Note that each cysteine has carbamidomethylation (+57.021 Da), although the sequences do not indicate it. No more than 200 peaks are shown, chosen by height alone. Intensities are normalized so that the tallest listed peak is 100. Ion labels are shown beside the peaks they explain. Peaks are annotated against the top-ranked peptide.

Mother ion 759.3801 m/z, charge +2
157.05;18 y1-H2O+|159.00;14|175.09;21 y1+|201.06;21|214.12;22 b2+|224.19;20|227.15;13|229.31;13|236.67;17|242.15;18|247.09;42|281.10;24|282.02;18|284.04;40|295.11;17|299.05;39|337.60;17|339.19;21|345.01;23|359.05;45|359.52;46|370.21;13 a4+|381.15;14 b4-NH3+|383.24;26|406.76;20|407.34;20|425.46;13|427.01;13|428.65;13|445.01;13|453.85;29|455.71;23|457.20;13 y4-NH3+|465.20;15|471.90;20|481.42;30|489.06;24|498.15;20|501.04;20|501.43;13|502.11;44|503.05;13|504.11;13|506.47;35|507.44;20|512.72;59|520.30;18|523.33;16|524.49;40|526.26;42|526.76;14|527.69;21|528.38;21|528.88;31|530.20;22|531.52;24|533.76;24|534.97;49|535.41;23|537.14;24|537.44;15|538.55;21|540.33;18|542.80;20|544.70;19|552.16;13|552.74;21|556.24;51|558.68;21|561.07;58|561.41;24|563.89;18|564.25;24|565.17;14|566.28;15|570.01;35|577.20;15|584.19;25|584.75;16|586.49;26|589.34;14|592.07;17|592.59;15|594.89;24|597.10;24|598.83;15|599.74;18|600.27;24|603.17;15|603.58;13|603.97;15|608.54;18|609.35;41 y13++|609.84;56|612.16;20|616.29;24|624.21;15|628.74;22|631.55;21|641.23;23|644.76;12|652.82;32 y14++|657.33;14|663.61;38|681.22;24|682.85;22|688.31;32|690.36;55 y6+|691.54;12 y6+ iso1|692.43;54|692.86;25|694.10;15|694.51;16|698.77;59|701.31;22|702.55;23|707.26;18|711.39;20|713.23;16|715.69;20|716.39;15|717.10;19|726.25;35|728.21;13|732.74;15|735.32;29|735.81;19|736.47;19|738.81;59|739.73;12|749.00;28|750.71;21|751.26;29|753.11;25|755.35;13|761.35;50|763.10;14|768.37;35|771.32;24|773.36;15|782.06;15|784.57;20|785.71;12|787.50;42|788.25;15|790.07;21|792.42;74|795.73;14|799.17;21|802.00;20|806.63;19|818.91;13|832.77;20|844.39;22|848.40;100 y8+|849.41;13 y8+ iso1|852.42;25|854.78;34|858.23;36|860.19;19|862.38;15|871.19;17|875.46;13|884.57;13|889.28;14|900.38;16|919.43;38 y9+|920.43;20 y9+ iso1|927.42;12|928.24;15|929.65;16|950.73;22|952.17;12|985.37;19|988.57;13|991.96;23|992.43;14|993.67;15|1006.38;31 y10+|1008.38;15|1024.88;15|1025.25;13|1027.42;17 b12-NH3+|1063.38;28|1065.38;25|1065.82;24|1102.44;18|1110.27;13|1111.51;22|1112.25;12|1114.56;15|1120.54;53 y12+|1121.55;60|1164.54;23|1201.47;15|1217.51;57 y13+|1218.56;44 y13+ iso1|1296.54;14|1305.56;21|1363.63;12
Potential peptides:
1. VNSPGGSASASEVISR (0.99)
Mods: none; Molecular formula: C61H104N20O25; Monoisotopic mass: 1516.7481 Da; Precursor mass error: -1.6 ppm; Intensity explained: 13%; Bond coverage: 8 of 15; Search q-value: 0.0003; Source protein: Protease 4 (Tery_1590, Q115F5); Organism: Trichodesmium erythraeum; Measured neutral mass: 1516.746 Da; Order taken from the database: V1-N2, S9-A10, S11-S15

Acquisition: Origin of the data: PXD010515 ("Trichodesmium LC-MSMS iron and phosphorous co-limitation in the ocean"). The sample originates from Trichodesmium erythraeum IMS101. Recorded for this sample: strain: IMS101. The peptides come from proteins digested with trypsin. The instrument was Orbitrap Fusion. Fragment m/z values are accurate only to about 0.5.